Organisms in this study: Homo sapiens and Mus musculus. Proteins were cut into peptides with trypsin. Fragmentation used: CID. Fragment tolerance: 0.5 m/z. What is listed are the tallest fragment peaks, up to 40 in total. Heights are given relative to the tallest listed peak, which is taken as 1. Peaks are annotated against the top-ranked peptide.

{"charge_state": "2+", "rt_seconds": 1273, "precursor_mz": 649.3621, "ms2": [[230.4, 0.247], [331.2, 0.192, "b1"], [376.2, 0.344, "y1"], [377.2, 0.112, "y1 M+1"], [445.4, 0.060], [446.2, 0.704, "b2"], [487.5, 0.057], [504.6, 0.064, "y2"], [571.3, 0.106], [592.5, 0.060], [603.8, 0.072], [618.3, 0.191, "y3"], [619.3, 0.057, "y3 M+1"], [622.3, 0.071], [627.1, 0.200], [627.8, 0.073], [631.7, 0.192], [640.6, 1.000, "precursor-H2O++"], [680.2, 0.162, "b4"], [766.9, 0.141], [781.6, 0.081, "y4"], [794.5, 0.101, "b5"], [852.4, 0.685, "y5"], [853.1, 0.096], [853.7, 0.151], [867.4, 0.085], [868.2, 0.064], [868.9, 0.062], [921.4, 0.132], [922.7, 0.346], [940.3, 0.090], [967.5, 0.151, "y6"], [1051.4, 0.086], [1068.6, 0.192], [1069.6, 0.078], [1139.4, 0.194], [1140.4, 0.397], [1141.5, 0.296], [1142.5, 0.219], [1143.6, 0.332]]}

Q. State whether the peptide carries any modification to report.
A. Yes. Mods: a TMT 6/10/11-plex tag on the N-terminus and a TMT 6/10/11-plex tag on K7.

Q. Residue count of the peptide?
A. It contains 7 residues.

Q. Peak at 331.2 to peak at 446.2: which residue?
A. A difference of 115.0 is observed; it matches aspartate (D), residue mass 115.0.

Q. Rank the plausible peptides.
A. [+229.1629]-TDAYNQK[+229.1629]
Estimated probability: 0.99
Other possibilities: -

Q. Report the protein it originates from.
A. Teneurin-3 (TENM3, Q9P273, Homo sapiens), residues 1064 to 1070 (other genes whose proteins hold it: 1).